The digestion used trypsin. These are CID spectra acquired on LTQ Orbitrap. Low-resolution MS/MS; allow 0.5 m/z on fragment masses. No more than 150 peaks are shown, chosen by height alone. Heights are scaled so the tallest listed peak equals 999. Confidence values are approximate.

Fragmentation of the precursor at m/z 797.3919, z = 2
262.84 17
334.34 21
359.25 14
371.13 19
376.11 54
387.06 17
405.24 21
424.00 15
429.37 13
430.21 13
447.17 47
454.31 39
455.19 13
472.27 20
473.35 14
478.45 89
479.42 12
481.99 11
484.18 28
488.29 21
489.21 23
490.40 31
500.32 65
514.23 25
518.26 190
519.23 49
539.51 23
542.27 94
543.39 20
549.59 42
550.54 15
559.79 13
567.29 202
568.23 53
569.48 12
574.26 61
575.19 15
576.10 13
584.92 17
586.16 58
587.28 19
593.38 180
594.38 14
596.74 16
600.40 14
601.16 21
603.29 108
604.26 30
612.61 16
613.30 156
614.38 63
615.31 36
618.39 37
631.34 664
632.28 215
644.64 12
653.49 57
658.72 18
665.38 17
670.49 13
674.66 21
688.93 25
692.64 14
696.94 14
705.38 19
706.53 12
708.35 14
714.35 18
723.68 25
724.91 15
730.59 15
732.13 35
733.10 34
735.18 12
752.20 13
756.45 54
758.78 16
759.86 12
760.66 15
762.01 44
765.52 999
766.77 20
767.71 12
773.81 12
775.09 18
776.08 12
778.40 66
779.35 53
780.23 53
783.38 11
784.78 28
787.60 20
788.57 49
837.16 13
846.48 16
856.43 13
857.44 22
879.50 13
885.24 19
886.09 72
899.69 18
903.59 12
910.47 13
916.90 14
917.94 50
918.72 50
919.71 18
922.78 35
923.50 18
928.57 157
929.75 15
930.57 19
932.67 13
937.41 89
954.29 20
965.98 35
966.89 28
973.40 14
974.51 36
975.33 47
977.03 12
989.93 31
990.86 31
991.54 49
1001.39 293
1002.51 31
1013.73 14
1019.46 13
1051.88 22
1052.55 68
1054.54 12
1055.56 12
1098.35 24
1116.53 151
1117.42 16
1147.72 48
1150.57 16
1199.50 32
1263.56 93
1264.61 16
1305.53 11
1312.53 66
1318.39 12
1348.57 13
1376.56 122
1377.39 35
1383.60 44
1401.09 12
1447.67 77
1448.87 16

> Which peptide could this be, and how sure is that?
ALM(+15.99)DRPWDDFIAK (prob. 0.99)

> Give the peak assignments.
mz,ion
631.34,y10^2
1001.39,b8
593.38,y5
1116.53,b9
1376.56,b11
603.29,b5
1263.56,b10
478.45,y4
1447.67,b12
586.16,b5-NH3
991.54,y8
1147.72,y9
447.17,b4
974.51,y8-NH3
1377.39,b11 isotope
1002.51,b8 isotope
604.26,b5 isotope
587.28,b5-NH3 isotope
1117.42,b9 isotope
1264.61,b10 isotope
594.38,y5 isotope
479.42,y4 isotope

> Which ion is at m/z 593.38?
m/z 593.38 is due to y5, that is, the last 5 residues (DFIAK), charge 1+.

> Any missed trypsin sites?
None present.

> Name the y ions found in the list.
y4, y5, y8, y9 and y10.